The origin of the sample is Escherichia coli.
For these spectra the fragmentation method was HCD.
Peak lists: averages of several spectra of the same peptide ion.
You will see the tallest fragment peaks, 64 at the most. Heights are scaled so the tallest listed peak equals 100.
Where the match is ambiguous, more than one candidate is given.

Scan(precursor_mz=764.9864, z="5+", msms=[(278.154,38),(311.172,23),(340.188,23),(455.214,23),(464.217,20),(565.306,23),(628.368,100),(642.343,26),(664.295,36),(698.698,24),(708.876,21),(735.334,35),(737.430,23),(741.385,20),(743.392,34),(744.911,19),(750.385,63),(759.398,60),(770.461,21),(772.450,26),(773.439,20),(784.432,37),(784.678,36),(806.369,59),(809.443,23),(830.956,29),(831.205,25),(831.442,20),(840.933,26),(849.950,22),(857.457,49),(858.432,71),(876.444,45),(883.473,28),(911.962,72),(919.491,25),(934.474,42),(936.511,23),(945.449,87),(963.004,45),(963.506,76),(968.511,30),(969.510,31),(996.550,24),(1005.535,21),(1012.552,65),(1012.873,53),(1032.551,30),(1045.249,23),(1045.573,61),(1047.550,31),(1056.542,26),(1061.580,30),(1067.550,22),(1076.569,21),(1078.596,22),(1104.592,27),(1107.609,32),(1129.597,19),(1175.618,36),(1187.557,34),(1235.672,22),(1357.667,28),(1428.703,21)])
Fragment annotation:
y(6)	628.368
y(9)	945.449
b(17)^2	911.962
y(8)	858.432
b(10)-H2O	1012.552
b(14)-H2O^2	750.385
b(14)^2	759.398
b(16)^2	876.444
y(18)-H2O^2	934.474
y(7)	743.392
y(11)	1187.557
b(18)^2	968.511
b(19)^2	1032.551
y(13)	1357.667
b(9)	883.473
b(15)^2	840.933
b(11)^2	565.306
b(20)-NH3^2	1067.550
b(13)^2	708.876
y(14)	1428.703
y(9)-H2O^2	464.217
b(11)	1129.597
Matches:
#1 AKKQDPSGAFVWTTYAALQSLQ[+0.9840]AGLNQSDDPAEIAK 40%
#2 AKKQDPSGAFVWTTYAALQSLQAGLN[+0.9840]QSDDPAEIAK 25%
#3 AKKQDPSGAFVWTTYAALQ[+0.9840]SLQAGLNQSDDPAEIAK 20%
The peaks do not settle the modification site.
Source protein: Leu/Ile/Val-binding protein (livJ, P0AD96)
Location: 290-325